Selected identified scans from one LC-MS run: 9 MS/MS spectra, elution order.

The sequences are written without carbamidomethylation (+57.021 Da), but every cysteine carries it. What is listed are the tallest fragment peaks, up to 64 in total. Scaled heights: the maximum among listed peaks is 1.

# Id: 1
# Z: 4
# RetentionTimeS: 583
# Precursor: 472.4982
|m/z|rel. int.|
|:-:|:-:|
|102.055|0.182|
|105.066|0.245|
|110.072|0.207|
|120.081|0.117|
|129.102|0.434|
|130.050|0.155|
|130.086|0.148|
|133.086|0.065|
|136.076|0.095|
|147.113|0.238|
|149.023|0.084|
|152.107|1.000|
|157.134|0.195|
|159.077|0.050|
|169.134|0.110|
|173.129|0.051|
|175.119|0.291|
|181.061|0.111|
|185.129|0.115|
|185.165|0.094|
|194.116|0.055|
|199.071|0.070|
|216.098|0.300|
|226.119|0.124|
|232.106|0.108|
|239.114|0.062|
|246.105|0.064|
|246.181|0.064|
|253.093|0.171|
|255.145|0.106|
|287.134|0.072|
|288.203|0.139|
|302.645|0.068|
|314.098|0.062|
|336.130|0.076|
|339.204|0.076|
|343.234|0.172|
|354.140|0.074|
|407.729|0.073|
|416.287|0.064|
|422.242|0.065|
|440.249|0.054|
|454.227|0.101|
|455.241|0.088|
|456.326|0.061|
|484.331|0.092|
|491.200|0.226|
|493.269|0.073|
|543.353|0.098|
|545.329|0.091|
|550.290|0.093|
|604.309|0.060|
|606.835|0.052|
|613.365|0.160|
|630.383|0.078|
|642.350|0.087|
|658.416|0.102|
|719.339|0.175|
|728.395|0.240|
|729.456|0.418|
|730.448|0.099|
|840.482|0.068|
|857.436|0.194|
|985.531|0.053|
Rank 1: DHTHLALNKEDEK(+68.03)IR, almost certain
Formula: C81H131N25O27; Explained intensity: 28%; Bond coverage: 12 of 14; Neutral mass: 1885.964 Da
Interpreted peaks:
  102.055 immonium E
  110.072 immonium H
  175.119 y(1)
  246.105 b(4)²⁺
  253.093 b(2)
  288.203 y(2)
  302.645 b(5)²⁺
  336.130 b(3)-H2O
  354.140 b(3)
  491.200 b(4)
  493.269 y(7)²⁺
  550.290 y(8)²⁺
  606.835 y(9)²⁺
  613.365 y(4)
  642.350 y(10)²⁺
  728.395 y(5)
  857.436 y(6)
  985.531 y(7)

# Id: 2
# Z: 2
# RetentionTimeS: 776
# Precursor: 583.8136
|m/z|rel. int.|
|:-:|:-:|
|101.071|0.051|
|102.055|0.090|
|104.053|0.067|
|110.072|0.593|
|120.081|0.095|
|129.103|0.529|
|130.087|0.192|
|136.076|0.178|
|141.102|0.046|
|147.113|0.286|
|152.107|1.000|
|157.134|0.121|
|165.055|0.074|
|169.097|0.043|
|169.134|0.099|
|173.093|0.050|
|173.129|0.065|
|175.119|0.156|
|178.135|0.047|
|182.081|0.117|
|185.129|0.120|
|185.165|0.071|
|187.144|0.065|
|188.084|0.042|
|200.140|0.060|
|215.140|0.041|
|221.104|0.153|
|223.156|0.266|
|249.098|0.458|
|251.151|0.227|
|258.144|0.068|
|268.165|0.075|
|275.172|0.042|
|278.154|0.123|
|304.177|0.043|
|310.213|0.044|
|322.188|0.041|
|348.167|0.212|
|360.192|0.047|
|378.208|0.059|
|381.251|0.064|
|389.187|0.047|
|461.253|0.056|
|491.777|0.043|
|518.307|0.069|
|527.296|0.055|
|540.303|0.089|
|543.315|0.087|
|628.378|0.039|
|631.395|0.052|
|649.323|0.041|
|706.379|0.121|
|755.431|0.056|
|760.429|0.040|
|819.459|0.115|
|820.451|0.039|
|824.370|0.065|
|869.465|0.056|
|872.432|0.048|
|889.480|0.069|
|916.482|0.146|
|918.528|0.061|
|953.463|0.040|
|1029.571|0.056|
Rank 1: HLAK(+68.03)LEEMK, almost certain
Formula: C52H87N13O15S; Explained intensity: 39%; Bond coverage: 7 of 8; Neutral mass: 1165.613 Da
Interpreted peaks:
  102.055 immonium E
  104.053 immonium M
  110.072 immonium H
  129.103 y(1)-H2O
  130.087 y(1)-NH3
  147.113 y(1)
  223.156 a(2)
  251.151 b(2)
  278.154 y(2)
  304.177 b(3)-H2O
  322.188 b(3)
  381.251 internal-LAK(+68.03)
  389.187 y(3)-H2O
  518.307 b(4)
  631.395 b(5)
  649.323 y(5)
  889.480 b(7)
  916.482 y(7)
  1029.571 y(8)

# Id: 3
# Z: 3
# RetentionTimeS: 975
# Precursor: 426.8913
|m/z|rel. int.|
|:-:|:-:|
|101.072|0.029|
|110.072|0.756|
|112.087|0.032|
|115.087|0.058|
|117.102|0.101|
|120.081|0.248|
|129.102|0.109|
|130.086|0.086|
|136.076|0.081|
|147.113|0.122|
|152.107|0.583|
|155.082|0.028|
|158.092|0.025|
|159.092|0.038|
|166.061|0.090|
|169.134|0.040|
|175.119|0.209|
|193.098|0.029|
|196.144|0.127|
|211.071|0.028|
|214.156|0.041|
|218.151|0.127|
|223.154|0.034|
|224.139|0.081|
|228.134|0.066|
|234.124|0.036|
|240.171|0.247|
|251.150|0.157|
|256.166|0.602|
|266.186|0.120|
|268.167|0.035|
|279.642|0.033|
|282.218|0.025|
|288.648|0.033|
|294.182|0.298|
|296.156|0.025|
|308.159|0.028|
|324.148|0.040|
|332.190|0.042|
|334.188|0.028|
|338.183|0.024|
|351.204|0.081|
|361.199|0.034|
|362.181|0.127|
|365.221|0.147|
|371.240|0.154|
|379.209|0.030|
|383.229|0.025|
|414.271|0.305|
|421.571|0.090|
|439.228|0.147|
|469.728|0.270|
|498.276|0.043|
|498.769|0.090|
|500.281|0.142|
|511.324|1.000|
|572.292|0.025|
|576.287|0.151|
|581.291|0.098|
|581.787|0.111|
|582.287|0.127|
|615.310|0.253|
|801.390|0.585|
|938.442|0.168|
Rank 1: VQLHWDEK(+68.03)R, almost certain
Formula: C58H87N17O16; Explained intensity: 34%; Bond coverage: 7 of 8; Neutral mass: 1277.652 Da
Interpreted peaks:
  101.072 immonium Q
  110.072 immonium H
  112.087 immonium R-NH3
  158.092 y(1)-NH3
  159.092 immonium W
  175.119 y(1)
  228.134 b(2)
  308.159 y(4)²⁺
  371.240 y(2)
  379.209 internal-QLH
  469.728 y(6)²⁺
  500.281 y(3)
  581.291 y(8)-H2O²⁺
  581.787 y(8)-NH3²⁺
  582.287 y(8)-NH3²⁺ 13C
  615.310 y(4)
  801.390 y(5)
  938.442 y(6)

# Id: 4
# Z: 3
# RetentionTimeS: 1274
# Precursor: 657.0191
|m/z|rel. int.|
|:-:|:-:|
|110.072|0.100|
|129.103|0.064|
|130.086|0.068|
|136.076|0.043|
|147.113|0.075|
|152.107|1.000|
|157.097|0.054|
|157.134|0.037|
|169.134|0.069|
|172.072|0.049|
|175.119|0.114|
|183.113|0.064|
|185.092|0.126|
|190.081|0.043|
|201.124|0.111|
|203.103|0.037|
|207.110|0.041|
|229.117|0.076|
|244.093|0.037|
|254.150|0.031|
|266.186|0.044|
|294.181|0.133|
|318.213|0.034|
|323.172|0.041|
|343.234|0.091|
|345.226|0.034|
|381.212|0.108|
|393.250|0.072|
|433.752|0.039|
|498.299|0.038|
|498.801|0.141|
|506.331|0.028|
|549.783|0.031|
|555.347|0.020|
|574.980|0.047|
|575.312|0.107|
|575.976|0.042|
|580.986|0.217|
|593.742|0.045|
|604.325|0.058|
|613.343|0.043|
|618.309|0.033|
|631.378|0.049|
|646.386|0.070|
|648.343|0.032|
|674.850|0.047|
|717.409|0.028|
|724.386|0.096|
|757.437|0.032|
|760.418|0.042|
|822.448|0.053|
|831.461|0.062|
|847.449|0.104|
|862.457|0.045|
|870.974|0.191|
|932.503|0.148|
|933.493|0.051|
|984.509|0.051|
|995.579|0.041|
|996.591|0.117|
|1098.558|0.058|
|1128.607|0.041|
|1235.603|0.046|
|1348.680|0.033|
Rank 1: IDPK(+68.03)VLHNHSEELTLR, almost certain
Formula: C87H141N25O27; Explained intensity: 33%; Bond coverage: 11 of 15; Neutral mass: 1968.035 Da
Interpreted peaks:
  110.072 immonium H
  175.119 y(1)
  201.124 a(2)
  229.117 b(2)
  393.250 internal-PK(+68.03)V
  506.331 internal-PK(+68.03)VL
  549.783 y(9)²⁺
  580.986 y(14)³⁺
  604.325 b(5)-NH3
  618.309 y(10)²⁺
  631.378 y(5)
  674.850 y(11)²⁺
  717.409 b(6)-NH3
  724.386 y(12)²⁺
  757.437 internal-PK(+68.03)VLHN
  760.418 y(6)
  822.448 y(13)²⁺
  847.449 y(7)
  862.457 y(14)-NH3²⁺
  870.974 y(14)²⁺
  984.509 y(8)
  1098.558 y(9)
  1235.603 y(10)
  1348.680 y(11)

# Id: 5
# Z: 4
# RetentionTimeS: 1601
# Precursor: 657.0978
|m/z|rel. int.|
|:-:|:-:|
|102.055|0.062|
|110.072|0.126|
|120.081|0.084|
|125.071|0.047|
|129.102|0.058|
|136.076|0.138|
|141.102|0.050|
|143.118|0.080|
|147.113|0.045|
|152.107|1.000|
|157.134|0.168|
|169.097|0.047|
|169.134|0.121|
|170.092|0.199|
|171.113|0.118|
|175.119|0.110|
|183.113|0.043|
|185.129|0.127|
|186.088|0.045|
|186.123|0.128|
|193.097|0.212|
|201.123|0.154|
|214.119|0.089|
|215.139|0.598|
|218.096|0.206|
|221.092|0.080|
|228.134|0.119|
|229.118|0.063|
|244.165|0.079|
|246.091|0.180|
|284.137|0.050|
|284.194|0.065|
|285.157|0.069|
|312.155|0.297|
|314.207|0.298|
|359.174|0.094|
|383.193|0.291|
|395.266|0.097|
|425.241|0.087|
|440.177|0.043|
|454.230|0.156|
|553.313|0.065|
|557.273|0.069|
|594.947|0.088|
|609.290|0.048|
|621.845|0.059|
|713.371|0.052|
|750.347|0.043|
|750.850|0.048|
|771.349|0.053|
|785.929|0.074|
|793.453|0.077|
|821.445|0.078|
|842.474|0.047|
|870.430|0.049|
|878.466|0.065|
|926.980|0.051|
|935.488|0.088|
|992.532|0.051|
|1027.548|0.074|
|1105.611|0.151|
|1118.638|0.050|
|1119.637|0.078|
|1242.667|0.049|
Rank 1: NMINVALNNGTLQHPVK(+68.03)GVHTGSR, highly likely
Formula: C112H185N37O34S; Explained intensity: 20%; Bond coverage: 11 of 23; Neutral mass: 2624.362 Da
Interpreted peaks:
  110.072 immonium H
  175.119 y(1)
  218.096 a(2)
  246.091 b(2)
  359.174 b(3)
  553.313 y(10)²⁺
  557.273 y(5)
  621.845 y(11)²⁺
  713.371 y(7)
  821.445 y(15)²⁺
  878.466 y(16)²⁺
  926.980 y(17)-NH3²⁺
  935.488 y(17)²⁺
  1027.548 y(19)²⁺
  1105.611 y(10)
  1242.667 y(11)

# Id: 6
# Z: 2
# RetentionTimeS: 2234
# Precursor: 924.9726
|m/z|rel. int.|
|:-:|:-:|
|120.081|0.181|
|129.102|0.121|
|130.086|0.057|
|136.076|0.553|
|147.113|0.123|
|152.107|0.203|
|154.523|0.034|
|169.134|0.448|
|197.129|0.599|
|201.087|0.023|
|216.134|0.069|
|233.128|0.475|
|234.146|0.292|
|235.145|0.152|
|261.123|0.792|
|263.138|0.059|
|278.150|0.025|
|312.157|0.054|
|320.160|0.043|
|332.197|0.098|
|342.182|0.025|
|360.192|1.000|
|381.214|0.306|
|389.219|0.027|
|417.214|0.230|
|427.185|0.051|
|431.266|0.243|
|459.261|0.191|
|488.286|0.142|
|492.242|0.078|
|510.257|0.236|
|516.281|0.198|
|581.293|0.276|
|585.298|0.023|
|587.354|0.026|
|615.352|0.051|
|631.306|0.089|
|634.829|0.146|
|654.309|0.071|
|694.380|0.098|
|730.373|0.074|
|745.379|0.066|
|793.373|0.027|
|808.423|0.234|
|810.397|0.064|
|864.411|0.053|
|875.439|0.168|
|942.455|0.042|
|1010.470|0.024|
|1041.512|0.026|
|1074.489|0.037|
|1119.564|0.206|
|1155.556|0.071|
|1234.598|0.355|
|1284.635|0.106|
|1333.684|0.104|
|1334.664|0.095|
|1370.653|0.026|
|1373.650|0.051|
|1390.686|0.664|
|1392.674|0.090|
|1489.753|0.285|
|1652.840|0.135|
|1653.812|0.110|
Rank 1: VPYVGVDK(+68.03)DNLAEFSK, almost certain
Formula: C85H129N19O27; Explained intensity: 88%; Bond coverage: 14 of 15; Neutral mass: 1847.931 Da
Interpreted peaks:
  120.081 immonium F
  129.102 y(1)-H2O
  130.086 y(1)-NH3
  136.076 immonium Y
  147.113 y(1)
  169.134 a(2)
  197.129 b(2)
  201.087 internal-AE
  216.134 y(2)-H2O
  233.128 internal-PY-CO
  234.146 y(2)
  235.145 internal-YV-CO
  261.123 internal-PY
  263.138 internal-YV
  312.157 internal-DK(+68.03)
  320.160 internal-YVG
  332.197 a(3)
  342.182 b(3)-H2O
  360.192 b(3)
  381.214 y(3)
  417.214 internal-PYVG
  427.185 internal-DK(+68.03)D
  431.266 a(4)
  459.261 b(4)
  488.286 a(5)
  492.242 y(4)-H2O
  510.257 y(4)
  516.281 b(5)
  581.293 y(5)
  587.354 a(6)
  615.352 b(6)
  631.306 internal-PYVGVD
  634.829 b(11)²⁺
  694.380 y(6)
  730.373 b(7)
  745.379 y(13)²⁺
  808.423 y(7)
  875.439 y(15)²⁺
  1119.564 y(9)
  1155.556 b(10)
  1234.598 y(10)
  1373.650 y(12)-NH3
  1390.686 y(12)
  1489.753 y(13)

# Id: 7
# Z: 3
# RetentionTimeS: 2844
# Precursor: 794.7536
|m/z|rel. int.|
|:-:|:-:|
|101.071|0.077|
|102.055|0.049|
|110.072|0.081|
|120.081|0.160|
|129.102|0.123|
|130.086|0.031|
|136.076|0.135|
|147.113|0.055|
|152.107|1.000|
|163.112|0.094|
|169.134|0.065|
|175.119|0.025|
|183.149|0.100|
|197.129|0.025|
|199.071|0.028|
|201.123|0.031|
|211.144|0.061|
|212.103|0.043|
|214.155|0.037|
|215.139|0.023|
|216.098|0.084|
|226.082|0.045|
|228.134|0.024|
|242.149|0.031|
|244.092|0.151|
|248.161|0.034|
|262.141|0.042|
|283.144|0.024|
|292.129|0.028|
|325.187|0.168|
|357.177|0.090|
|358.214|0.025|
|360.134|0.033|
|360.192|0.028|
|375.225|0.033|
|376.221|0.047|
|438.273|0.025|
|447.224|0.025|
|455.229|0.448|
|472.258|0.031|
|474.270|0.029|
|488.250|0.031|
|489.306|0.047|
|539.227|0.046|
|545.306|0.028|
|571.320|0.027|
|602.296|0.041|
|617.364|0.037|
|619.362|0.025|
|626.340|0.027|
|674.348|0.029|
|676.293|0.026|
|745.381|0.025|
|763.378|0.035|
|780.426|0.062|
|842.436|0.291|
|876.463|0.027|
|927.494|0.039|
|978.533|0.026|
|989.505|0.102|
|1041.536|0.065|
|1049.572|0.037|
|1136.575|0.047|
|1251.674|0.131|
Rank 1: NELSSYK(+68.03)QLPLNFYQIQTK, almost certain
Formula: C110H168N26O33; Explained intensity: 37%; Bond coverage: 11 of 18; Neutral mass: 2381.239 Da
Interpreted peaks:
  101.071 immonium Q
  102.055 immonium E
  120.081 immonium F
  129.102 y(1)-H2O
  130.086 y(1)-NH3
  136.076 immonium Y
  147.113 y(1)
  216.098 a(2)
  226.082 b(2)-H2O
  244.092 b(2)
  248.161 y(2)
  325.187 internal-PLN
  357.177 b(3)
  376.221 y(3)
  438.273 internal-K(+68.03)QL
  447.224 internal-SYK(+68.03)
  472.258 internal-PLNF
  488.250 internal-YK(+68.03)Q
  489.306 y(4)
  617.364 y(5)
  626.340 y(10)²⁺
  676.293 b(6)-H2O
  763.378 internal-PLNFYQ
  780.426 y(6)
  927.494 y(7)
  1041.536 y(8)
  1251.674 y(10)

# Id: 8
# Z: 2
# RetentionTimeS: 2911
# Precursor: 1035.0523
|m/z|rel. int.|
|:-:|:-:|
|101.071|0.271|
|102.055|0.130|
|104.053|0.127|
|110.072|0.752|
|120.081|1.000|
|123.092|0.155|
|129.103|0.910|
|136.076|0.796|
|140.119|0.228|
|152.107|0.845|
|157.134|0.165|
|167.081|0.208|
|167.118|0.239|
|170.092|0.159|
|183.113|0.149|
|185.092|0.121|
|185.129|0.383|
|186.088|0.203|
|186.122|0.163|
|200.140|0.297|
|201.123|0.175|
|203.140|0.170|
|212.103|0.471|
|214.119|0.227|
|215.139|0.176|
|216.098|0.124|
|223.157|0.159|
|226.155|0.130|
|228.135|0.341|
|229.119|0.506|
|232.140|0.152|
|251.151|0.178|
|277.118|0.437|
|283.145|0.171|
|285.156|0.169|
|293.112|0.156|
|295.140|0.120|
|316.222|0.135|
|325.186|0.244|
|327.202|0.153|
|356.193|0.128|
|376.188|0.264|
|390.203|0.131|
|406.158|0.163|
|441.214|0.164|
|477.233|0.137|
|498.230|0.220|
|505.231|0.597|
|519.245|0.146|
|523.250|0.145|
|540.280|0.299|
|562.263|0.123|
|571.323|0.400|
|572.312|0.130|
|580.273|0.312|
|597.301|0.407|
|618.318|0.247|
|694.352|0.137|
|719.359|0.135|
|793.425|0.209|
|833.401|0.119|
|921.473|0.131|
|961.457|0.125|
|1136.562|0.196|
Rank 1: VEFEITNGAK(+68.03)GPSAANVIAL, highly likely
Formula: C93H149N23O30; Explained intensity: 32%; Bond coverage: 9 of 19; Neutral mass: 2068.090 Da
Interpreted peaks:
  102.055 immonium E
  120.081 immonium F
  185.129 y(2)-H2O
  201.123 a(2)
  203.140 y(2)
  229.119 b(2)
  285.156 internal-ANV
  316.222 y(3)
  325.186 internal-GAK(+68.03)
  327.202 internal-NVI
  356.193 internal-AANV
  376.188 b(3)
  390.203 internal-FEI
  477.233 a(4)
  505.231 b(4)
  519.245 internal-EFEI
  540.280 internal-PSAANV
  618.318 b(5)
  719.359 b(6)
  833.401 b(7)
  961.457 b(9)

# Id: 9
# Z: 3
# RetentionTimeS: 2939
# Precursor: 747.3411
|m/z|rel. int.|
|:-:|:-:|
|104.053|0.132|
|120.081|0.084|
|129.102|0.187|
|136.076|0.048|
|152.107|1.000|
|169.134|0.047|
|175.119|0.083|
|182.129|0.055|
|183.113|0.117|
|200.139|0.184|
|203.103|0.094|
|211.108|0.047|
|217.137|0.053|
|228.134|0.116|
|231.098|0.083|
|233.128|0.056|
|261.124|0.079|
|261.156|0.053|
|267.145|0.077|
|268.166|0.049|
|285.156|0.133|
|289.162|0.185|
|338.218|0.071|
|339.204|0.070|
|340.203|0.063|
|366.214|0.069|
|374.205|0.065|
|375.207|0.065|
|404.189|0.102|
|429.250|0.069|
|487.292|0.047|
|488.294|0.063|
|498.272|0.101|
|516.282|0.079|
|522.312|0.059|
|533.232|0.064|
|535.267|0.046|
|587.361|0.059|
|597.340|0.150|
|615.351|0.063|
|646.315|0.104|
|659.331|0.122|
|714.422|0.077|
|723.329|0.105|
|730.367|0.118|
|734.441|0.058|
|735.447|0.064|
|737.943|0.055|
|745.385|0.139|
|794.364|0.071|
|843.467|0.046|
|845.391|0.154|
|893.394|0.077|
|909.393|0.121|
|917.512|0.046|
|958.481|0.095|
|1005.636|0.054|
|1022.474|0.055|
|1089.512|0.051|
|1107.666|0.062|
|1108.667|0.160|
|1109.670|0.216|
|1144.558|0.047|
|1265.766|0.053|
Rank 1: TESEEMLAK(+68.03)MLDAGMNVM(+15.99)R, highly likely
Formula: C91H154N24O33S4; Explained intensity: 21%; Bond coverage: 7 of 18; Neutral mass: 2239.001 Da
Interpreted peaks:
  104.053 immonium M
  175.119 y(1)
  203.103 a(2)
  231.098 b(2)
  535.267 y(4)
  659.331 y(6)-CH4SO
  723.329 y(6)
  730.367 y(7)-CH4SO
  794.364 y(7)
  845.391 y(8)-CH4SO
  909.393 y(8)
  958.481 y(9)-CH4SO
  1022.474 y(9)
  1089.512 y(10)-CH4SO

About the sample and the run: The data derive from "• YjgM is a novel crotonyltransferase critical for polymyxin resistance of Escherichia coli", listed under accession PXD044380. The origin of the sample is Escherichia coli. The study asks whether lysine crotonylation occurs in Escherichia coli and how the crotonyltransferase YjgM affects polymyxin resistance through crotonylation of PmrA. Crotonylated peptides were enriched from whole-cell protein digests and analysed by LC-MS/MS. Only one wild-type run is deposited here. Whole-cell protein digested with trypsin; crotonyl-lysine peptides enriched with anti-crotonyl resin; nanoLC on a 15 cm C18 column with a 40 min gradient; NSI Q Exactive Plus MS/MS. The digest was prepared with trypsin. The experiment used HCD for fragmentation.